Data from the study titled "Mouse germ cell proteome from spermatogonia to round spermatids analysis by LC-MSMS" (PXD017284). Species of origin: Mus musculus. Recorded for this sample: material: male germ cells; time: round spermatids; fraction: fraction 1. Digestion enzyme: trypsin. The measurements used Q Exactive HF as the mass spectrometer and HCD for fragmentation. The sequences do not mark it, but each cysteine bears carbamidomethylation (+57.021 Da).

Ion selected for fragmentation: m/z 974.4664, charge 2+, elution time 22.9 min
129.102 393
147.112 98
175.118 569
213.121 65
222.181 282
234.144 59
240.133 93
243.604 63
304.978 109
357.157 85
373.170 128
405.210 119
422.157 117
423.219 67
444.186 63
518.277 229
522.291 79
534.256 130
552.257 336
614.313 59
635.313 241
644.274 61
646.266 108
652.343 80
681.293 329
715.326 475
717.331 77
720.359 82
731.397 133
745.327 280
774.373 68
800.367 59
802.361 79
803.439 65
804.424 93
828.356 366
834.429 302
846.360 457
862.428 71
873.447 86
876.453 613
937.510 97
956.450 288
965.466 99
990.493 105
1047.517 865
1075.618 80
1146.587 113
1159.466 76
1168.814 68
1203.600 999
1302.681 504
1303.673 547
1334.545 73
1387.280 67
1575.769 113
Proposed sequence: KEDGSEVGVGGAQVTGSNTR, 99%
Modified residues: none | Elemental formula: C77H130N26O33 | Monoisotopic mass: 1946.9294 Da | Bond coverage: 10 of 19 | Order not fixed by the main ion series: K1-D3, G4-E6, G11-A12, Q13-V14, G16-T19
Assigned peaks:
129.102 393 ?
147.112 98 ?
175.118 569 y1+
213.121 65 ?
222.181 282 ?
234.144 59 ?
240.133 93 b2-H2O+
243.604 63 ?
304.978 109 ?
357.157 85 ?
373.170 128 b3+
405.210 119 ?
422.157 117 ?
423.219 67 ?
444.186 63 ?
518.277 229 ?
522.291 79 ?
534.256 130 y5+
552.257 336 ?
614.313 59 ?
635.313 241 y6+
644.274 61 ?
646.266 108 b6+
652.343 80 ?
681.293 329 ?
715.326 475 ?
717.331 77 ?
720.359 82 ?
731.397 133 ?
745.327 280 b7+
774.373 68 ?
800.367 59 ?
802.361 79 b8+
803.439 65 ?
804.424 93 ?
828.356 366 ?
834.429 302 ?
846.360 457 ?
862.428 71 y8+
873.447 86 ?
876.453 613 ?
937.510 97 ?
956.450 288 ?
965.466 99 precursor-H2O++
990.493 105 y10+
1047.517 865 y11+
1075.618 80 ?
1146.587 113 y12+
1159.466 76 ?
1168.814 68 ?
1203.600 999 y13+
1302.681 504 y14+
1303.673 547 y14+ iso1
1334.545 73 ?
1387.280 67 ?
1575.769 113 y17+